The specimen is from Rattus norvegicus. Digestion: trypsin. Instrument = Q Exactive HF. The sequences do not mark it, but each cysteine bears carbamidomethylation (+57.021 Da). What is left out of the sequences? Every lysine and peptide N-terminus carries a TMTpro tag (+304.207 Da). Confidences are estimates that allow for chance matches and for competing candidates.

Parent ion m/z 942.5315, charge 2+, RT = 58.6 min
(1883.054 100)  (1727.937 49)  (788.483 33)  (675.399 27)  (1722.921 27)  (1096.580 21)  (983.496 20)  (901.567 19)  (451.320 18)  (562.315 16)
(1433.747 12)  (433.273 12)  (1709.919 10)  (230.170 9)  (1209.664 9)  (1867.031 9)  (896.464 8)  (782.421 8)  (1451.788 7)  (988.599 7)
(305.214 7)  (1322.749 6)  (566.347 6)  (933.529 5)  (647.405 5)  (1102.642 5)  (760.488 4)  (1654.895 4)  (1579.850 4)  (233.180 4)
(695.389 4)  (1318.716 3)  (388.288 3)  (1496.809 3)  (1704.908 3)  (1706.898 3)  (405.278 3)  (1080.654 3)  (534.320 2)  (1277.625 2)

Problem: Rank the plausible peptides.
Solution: QELILSNSEDK - 99%

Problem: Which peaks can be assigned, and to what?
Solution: 305.21 [tag ion] | 405.28 [a1] | 433.27 [b1] | 451.32 [y1] | 534.32 [a2] | 562.32 [b2] | 566.35 [y2] | 647.41 [a3] | 675.40 [b3] | 695.39 [y3] | 760.49 [a4] | 782.42 [y4] | 788.48 [b4] | 896.46 [y5] | 901.57 [b5] | 933.53 [precursor-18^2] | 983.50 [y6] | 988.60 [b6] | 1096.58 [y7] | 1102.64 [b7] | 1209.66 [y8] | 1318.72 [b9] | 1322.75 [y9] | 1433.75 [b10] | 1451.79 [y10]

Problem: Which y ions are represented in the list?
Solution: y1, y2, y3, y4, y5, y6, y7, y8, y9 and y10.

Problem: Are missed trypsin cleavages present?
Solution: Zero.

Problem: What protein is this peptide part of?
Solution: Coatomer subunit alpha (Copa, G3V6T1), residues 264 to 274 (shared; other genes: 1).

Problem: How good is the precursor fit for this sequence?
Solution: The error is -0.7 ppm, given a calculated m/z of 942.5321.